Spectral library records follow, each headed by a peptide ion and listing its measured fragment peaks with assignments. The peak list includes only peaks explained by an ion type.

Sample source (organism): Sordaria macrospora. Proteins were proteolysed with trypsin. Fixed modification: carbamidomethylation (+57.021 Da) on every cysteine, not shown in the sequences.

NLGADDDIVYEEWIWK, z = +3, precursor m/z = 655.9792
147.113 = 15 y(1)
159.091 = 38 imm(W)
200.139 = 67 a(2)
228.134 = 27 b(2)
235.145 = 11 internal-VY-28
259.094 = 4 internal-EE
263.139 = 3 internal-VY
265.118 = 18 internal-YE-28
272.176 = 8 internal-WI-28
285.155 = 12 b(3)
293.113 = 23 internal-YE
300.170 = 10 internal-WI
316.130 = 9 internal-EW
316.166 = 9 y(2)-17
333.192 = 92 y(2)
344.144 = 4 internal-DDI
346.089 = 12 internal-DDD
356.195 = 4 b(4)
359.122 = 4 internal-GADD
417.124 = 5 internal-ADDD
422.155 = 25 internal-YEE
427.162 = 8 internal-EEW-18
429.212 = 4 internal-EWI
445.173 = 20 internal-EEW
446.276 = 30 y(3)
558.254 = 4 internal-EEWI
569.221 = 10 b(6)-17
608.236 = 28 internal-YEEW
632.356 = 30 y(4)
683.264 = 8 b(7)-18
684.252 = 20 b(7)-17
701.270 = 54 b(7)
761.399 = 48 y(5)
797.336 = 35 b(8)-17
814.360 = 28 b(8)
872.427 = 5 y(6)-18
890.442 = 65 y(6)
896.405 = 6 b(9)-17
1053.503 = 100 y(7)
1152.568 = 24 y(8)
Conf.: 99%

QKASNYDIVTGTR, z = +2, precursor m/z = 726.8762
101.069 = 2 a(1)
175.119 = 6 y(1)
239.150 = 37 b(2)-18
240.134 = 29 b(2)-17
257.161 = 2 b(2)
310.186 = 3 b(3)-18
311.170 = 10 b(3)-17
328.197 = 10 b(3)
333.187 = 9 y(3)
397.217 = 2 b(4)-18
398.202 = 7 b(4)-17
417.206 = 2 y(4)-17
434.235 = 23 y(4)
511.257 = 1 b(5)-18
512.243 = 6 b(5)-17
533.304 = 26 y(5)
646.388 = 32 y(6)
662.847 = 5 y(12)^2
674.324 = 2 b(6)-18
717.870 = 56 p-18^2
718.361 = 21 p-17^2
744.383 = 1 y(7)-17
761.412 = 43 y(7)
789.349 = 5 b(7)-18
790.330 = 6 b(7)-17
903.416 = 2 b(8)-17
924.478 = 37 y(8)
1001.497 = 2 b(9)-18
1021.485 = 3 y(9)-17
1038.513 = 26 y(9)
1125.552 = 62 y(10)
1178.570 = 2 y(11)-18
1196.588 = 100 y(11)
Conf.: 99%